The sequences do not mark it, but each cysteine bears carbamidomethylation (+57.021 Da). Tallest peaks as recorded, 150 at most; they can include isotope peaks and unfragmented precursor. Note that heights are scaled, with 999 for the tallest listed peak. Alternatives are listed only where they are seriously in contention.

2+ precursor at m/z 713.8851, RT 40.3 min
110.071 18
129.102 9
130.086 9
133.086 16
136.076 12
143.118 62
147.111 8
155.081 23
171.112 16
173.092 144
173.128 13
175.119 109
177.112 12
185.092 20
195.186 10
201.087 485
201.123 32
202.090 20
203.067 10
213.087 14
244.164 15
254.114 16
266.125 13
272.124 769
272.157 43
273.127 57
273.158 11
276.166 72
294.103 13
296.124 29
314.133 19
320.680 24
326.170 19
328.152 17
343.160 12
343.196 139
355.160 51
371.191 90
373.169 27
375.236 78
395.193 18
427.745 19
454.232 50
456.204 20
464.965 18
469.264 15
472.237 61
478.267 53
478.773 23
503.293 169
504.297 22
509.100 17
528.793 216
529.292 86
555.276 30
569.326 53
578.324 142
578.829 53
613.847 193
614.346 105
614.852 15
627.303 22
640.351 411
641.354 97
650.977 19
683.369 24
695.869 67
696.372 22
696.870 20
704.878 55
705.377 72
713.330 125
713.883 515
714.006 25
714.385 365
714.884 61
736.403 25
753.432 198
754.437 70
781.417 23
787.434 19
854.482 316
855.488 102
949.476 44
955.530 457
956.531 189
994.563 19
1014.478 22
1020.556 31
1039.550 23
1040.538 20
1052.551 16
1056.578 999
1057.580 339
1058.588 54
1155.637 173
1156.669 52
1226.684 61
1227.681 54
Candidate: AEAVTTTLHQVTR, probability 0.99
Modifications: none; Calculated mass: 1425.7576 Da; Precursor error: -1.4 ppm
Fragment annotation: 110.071 [imm. H], 143.118 [internal AV-28], 171.112 [internal AV], 173.092 [a2], 173.128 [internal VT-28], 175.119 [y1], 201.087 [b2], 201.123 [internal VT], 202.090 [b2 13C], 254.114 [b3-18], 266.125 [internal HQ], 272.124 [b3], 273.127 [b3 13C], 276.166 [y2], 343.196 [a4], 371.191 [b4], 375.236 [y3], 427.745 [y7(2+)], 454.232 [b5-18], 469.264 [y8-18(2+)], 472.237 [b5], 478.267 [y8(2+)], 478.773 [y8(2+) 13C], 503.293 [y4], 504.297 [y4 13C], 528.793 [y9(2+)], 529.292 [y9(2+) 13C], 555.276 [b6-18], 569.326 [y10-18(2+)], 578.324 [y10(2+)], 578.829 [y10(2+) 13C], 613.847 [y11(2+)], 614.346 [y11(2+) 13C], 614.852 [y11(2+) 13C2], 640.351 [y5], 641.354 [y5 13C], 704.878 [p-18(2+)], 705.377 [p-17(2+)], 713.883 [p(2+)], 714.385 [p(2+) 13C], 714.884 [p(2+) 13C2], 736.403 [y6-17], 753.432 [y6], 754.437 [y6 13C], 854.482 [y7], 855.488 [y7 13C], 955.530 [y8], 956.531 [y8 13C], 1039.550 [y9-17], 1056.578 [y9], 1057.580 [y9 13C], 1058.588 [y9 13C2], 1155.637 [y10], 1226.684 [y11], 1227.681 [y11 13C]

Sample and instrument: The material is from Homo sapiens. Fragmentation was done with HCD.